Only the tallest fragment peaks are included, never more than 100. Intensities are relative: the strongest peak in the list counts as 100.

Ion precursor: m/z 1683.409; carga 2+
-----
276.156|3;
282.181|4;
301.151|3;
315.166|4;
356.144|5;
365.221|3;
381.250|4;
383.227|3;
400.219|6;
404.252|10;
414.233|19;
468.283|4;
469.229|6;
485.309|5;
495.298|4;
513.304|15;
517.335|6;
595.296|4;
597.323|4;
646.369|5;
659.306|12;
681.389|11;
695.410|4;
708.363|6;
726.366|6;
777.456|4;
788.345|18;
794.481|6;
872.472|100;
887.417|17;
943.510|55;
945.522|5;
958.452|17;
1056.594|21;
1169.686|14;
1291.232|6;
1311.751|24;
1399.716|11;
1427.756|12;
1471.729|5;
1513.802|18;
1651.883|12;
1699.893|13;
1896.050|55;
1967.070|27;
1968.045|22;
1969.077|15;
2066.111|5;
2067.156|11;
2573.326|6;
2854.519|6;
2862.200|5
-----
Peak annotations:
276.156 y2
282.181 internal LPA
301.151 internal VSN
315.166 internal SNL
356.144 internal PEE
383.227 internal PAIT
400.219 b4
404.252 y3
414.233 internal VSNL
469.229 internal PEEI
485.309 a5
495.298 b5-H2O
513.304 b5
517.335 y4
597.323 internal PEEIK
646.369 y5
659.306 internal PAITM(+15.99)E
681.389 b7
726.366 internal PEEIKE
777.456 b8-NH3
794.481 b8
872.472 y7
943.510 y8
1056.594 y9
1169.686 y10
1311.751 y12
1399.716 b13
1513.802 y14
1699.893 y16
1896.050 y18
1967.070 y19
2573.326 b26-H2O
Matches:
* VVSNLPAITM(+15.99)EEVAPVSVSDAALLAPEEIKEK (confidence 0.90)
Mods: oxidation on M10 | Elemental formula: C148H249N35O51S | Share of listed intensity explained: 73% | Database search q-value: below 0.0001 | Protein: U3 small nucleolar ribonucleoprotein protein MPP10 (MPHOSPH10, O00566) | Residues: 526-557 | Precursor neutral mass: 3364.803 Da | Residues the ladder does not order: V1-N4, P6-A7, T9-V13, P15-V16, S17-V18, S19-D20, P26-E27, E31-K32

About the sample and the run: Organism(s): Homo sapiens. The study asks how SIRT6 and the anaphase-promoting complex (APC/C) regulate each other during mitosis. HEK293T cells stably expressing FLAG-tagged SIRT6 or an empty vector were arrested in mitosis with paclitaxel, and anti-FLAG immunoprecipitates were analysed by affinity purification mass spectrometry to find SIRT6 interaction partners. Conditions of this sample: strain: HEK293T; material: cells; treatment: paclitaxel (mitotic arrest); time: mitosis; medium: DMEM with 10% fetal bovine serum; extract: anti-FLAG immunoprecipitation, in-gel digest. The digest was prepared with trypsin. Instrument: Q Exactive HF, HCD.